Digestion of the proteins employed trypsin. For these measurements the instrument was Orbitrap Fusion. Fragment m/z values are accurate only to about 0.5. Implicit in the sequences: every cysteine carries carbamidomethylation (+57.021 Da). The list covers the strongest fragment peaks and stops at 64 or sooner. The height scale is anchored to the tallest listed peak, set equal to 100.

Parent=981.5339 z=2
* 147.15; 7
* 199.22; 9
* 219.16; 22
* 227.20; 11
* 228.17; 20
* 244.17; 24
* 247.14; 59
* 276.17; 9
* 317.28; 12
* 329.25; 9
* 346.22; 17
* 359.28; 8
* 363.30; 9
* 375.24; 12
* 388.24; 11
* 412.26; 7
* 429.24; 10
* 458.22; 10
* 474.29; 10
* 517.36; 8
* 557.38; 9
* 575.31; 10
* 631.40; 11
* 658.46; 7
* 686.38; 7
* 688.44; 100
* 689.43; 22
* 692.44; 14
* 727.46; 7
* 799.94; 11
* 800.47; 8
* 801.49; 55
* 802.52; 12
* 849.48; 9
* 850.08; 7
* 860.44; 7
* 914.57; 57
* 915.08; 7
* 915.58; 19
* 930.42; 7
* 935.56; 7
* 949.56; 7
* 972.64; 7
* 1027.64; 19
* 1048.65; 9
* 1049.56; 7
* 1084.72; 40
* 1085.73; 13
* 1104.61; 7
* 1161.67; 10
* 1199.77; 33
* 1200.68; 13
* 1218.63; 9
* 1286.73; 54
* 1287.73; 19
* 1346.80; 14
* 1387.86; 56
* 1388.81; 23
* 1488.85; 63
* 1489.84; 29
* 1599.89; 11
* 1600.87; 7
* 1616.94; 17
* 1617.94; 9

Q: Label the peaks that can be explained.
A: y7 (688.44) | y15 (1488.85) | b2 (247.14) | y9 (914.57) | y14 (1387.86) | y8 (801.49) | y13 (1286.73) | y11 (1084.72) | y12 (1199.77) | y15 iso1 (1489.84) | y14 iso1 (1388.81) | a2 (219.16) | y7 iso1 (689.43) | y10 (1027.64) | y13 iso1 (1287.73) | y16 (1616.94) | b3 (346.22) | y11 iso1 (1085.73) | y12 iso1 (1200.68) | y8 iso1 (802.52) | y3 (317.28) | y16-NH3 (1599.89) | y4 (388.24) | y6 (631.40) | y16-H2O++ (799.94) | b4 (474.29) | b11 (1161.67) | b5 (575.31) | b5-H2O (557.38) | b3-NH3 (329.25) | b10 (1048.65) | y16 iso1 (1617.94) | y17-H2O++ (849.48) | y5 (517.36) | precursor-H2O++ (972.64) | b9 (935.56) | y16-NH3 iso1 (1600.87) | b10 iso1 (1049.56) | y1 (147.15) | b6-H2O (658.46) | b8-H2O (860.44)

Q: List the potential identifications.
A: VFVQTTSDGLLIGNEAGIK, almost certain